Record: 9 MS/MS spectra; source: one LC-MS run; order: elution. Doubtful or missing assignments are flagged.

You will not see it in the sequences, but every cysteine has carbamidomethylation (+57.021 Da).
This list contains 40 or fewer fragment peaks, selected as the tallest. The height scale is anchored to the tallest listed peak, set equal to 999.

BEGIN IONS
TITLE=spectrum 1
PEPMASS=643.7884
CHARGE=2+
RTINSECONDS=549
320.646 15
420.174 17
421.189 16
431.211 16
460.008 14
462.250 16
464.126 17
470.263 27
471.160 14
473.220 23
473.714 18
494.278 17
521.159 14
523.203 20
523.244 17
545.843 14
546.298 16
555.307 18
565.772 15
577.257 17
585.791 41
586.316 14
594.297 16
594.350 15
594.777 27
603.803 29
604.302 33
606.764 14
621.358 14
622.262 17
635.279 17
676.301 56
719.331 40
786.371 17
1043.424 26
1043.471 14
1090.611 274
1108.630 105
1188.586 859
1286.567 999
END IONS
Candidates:
  IETSYMDGTNR	30%
Matched peaks:
- b4, 431.211
- y7-NH3++, 420.174
- precursor-NH3++, 635.279
- precursor, 1286.567

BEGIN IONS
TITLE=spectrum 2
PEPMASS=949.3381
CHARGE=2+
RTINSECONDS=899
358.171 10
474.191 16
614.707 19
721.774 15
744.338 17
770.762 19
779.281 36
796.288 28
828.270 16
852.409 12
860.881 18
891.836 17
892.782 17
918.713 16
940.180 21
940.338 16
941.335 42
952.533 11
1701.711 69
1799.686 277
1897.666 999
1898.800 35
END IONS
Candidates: no reliable match

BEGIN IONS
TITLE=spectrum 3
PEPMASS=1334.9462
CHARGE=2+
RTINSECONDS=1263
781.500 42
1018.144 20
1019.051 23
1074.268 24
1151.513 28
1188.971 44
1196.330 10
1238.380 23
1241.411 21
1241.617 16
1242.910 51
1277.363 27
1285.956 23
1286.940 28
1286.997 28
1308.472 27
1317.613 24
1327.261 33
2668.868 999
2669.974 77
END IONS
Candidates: no reliable match

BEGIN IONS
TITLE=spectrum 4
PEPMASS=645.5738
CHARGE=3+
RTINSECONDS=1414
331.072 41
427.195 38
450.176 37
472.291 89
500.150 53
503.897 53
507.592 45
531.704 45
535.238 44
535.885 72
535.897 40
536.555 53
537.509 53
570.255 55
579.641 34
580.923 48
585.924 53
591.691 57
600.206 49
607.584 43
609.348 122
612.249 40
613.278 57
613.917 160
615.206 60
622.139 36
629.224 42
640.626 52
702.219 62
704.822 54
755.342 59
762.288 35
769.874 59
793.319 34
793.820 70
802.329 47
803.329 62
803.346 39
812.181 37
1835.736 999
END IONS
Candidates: unidentified

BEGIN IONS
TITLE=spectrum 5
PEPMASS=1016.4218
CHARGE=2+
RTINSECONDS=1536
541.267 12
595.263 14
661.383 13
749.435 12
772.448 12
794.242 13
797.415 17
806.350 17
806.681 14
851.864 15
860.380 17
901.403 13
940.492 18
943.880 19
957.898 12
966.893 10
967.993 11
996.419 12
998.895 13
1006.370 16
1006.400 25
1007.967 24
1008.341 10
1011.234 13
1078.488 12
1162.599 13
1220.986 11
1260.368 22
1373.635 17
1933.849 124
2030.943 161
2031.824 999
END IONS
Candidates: unassigned

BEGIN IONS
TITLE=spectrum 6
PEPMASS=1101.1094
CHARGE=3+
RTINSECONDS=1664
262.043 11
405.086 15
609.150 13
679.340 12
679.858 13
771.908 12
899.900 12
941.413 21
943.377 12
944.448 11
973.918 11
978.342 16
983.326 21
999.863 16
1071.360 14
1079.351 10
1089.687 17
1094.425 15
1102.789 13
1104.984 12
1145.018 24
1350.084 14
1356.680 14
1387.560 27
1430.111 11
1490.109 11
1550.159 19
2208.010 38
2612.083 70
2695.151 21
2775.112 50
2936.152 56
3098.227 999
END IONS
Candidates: no reliable match

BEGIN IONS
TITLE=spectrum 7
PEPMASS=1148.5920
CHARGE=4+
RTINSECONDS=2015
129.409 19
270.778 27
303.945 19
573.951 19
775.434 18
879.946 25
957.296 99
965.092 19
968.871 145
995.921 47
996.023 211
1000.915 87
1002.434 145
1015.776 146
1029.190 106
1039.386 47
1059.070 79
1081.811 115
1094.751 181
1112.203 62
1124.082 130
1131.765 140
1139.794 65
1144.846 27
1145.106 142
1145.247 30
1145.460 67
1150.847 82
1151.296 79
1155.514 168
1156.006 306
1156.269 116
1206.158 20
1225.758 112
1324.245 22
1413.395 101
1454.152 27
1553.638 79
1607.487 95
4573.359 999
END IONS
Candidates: no reliable match

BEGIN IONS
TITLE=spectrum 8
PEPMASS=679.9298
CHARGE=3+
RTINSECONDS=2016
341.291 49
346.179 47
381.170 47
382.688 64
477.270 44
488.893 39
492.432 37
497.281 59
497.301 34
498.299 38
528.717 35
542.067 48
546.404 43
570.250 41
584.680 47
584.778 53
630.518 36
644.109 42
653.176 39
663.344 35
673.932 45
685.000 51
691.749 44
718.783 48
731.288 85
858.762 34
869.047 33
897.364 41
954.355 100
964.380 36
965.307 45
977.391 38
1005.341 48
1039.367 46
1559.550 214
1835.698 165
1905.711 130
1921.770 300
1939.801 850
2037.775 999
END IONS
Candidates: none found

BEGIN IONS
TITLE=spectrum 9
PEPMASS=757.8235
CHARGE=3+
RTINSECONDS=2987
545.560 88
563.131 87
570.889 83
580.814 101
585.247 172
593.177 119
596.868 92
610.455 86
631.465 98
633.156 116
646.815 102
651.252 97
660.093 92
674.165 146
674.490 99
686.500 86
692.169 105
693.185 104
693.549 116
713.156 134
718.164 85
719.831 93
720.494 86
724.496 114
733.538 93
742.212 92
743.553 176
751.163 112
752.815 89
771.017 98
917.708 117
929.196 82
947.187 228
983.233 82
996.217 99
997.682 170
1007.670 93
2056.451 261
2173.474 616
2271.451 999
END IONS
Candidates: no peptide assigned

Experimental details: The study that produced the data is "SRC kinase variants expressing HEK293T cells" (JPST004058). The sample originates from Homo sapiens. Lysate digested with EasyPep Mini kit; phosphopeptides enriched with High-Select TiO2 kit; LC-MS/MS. Sample details: strain: HEK293T; material: cell lysate; extract: TiO2 phosphopeptide enrichment. Peptides were generated by digestion with trypsin.